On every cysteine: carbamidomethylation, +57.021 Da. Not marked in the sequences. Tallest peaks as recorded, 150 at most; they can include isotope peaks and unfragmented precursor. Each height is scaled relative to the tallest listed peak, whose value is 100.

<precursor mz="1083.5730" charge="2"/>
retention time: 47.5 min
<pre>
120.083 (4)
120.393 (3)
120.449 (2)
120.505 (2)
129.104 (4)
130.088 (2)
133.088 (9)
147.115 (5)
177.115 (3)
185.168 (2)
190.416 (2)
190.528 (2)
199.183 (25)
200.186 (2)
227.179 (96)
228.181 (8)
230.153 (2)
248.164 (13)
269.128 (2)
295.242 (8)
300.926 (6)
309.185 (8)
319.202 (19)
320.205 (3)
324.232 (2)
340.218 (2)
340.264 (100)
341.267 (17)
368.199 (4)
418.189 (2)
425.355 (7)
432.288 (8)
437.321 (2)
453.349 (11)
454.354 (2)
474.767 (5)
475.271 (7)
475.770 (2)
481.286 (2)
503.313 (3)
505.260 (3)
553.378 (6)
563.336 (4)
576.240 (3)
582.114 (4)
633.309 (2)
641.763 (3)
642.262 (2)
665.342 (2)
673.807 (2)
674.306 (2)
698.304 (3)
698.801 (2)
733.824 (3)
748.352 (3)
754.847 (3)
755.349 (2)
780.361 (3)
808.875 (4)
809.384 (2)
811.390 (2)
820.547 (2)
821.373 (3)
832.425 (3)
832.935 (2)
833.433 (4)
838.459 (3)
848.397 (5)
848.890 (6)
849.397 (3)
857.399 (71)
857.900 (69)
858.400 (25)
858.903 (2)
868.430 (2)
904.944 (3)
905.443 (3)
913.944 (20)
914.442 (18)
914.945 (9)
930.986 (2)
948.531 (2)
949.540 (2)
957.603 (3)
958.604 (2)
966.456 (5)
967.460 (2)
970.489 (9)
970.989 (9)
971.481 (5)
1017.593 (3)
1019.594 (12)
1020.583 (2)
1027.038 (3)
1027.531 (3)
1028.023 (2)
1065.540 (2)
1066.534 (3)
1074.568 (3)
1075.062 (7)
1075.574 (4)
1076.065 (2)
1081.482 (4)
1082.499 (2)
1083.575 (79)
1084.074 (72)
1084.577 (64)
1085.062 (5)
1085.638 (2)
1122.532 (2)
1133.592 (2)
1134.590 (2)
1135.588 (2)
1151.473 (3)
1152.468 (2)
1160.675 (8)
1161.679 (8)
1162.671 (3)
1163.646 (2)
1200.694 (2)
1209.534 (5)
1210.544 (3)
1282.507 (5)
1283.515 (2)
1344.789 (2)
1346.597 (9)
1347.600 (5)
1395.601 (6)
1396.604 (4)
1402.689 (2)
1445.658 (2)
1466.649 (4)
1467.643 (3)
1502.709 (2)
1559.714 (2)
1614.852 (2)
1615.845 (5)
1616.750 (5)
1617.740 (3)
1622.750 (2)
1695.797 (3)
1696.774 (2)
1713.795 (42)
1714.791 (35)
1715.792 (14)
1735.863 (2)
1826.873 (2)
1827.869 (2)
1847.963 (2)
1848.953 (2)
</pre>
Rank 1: IIILPGGGVHQDNCEMIATK
Confidence: almost certain
Other possibilities: none
Mods: only the fixed ones
Chemical formula: C93H156N26O29S2
Explained intensity: 80%
Bonds covered: 17 of 19
Source protein: PF03932 family protein CutC (cutC, A0A5F0ME39)
Protein positions: 179-198
Residues the ladder does not order: N13-E15
Peak labels: {"129.104": "y1-H2O", "130.088": "y1-NH3", "147.115": "y1", "199.183": "a2", "200.186": "a2 isotope", "227.179": "b2", "228.181": "b2 isotope", "230.153": "y2-H2O", "248.164": "y2", "269.128": "int(PGGG)", "319.202": "y3", "320.205": "y3 isotope", "324.232": "int(ILP)", "340.264": "b3", "341.267": "b3 isotope", "368.199": "int(PGGGV)", "425.355": "a4", "432.288": "y4", "437.321": "int(IILP)", "453.349": "b4", "454.354": "b4 isotope", "505.260": "int(PGGGVH)", "563.336": "y5", "673.807": "y11++", "674.306": "y11++ isotope", "780.361": "y14++", "808.875": "y15++", "809.384": "y15++ isotope", "820.547": "b9", "848.397": "y16-H2O++", "848.890": "y16-NH3++", "849.397": "y16-NH3++ isotope", "857.399": "y16++", "857.900": "y16++ isotope", "858.400": "y16++ 2nd isotope", "858.903": "y16++ 3rd isotope", "904.944": "y17-H2O++", "905.443": "y17-H2O++ isotope", "913.944": "y17++", "914.442": "y17++ isotope", "914.945": "y17++ 2nd isotope", "957.603": "b10", "958.604": "b10 isotope", "966.456": "y8", "967.460": "y8 isotope", "970.489": "y18++", "970.989": "y18++ isotope", "1027.038": "y19++", "1027.531": "y19++ isotope", "1074.568": "precursor-H2O++", "1075.062": "precursor-NH3++", "1081.482": "y9", "1083.575": "precursor++", "1084.074": "precursor++ isotope", "1084.577": "precursor++ 2nd isotope", "1200.694": "b12", "1209.534": "y10", "1210.544": "y10 isotope", "1346.597": "y11", "1347.600": "y11 isotope", "1445.658": "y12", "1502.709": "y13", "1559.714": "y14", "1616.750": "y15", "1617.740": "y15 isotope", "1695.797": "y16-H2O", "1696.774": "y16-NH3", "1713.795": "y16", "1714.791": "y16 isotope", "1715.792": "y16 2nd isotope", "1826.873": "y17", "1827.869": "y17 isotope"}

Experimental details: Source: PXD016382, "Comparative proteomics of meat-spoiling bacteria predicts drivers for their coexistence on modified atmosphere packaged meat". The sample: material: bacterial cells; medium: meat simulation medium; time: exponential growth phase. Proteins were cut into peptides with trypsin. Which instrument and fragmentation? Q Exactive HF-X and HCD.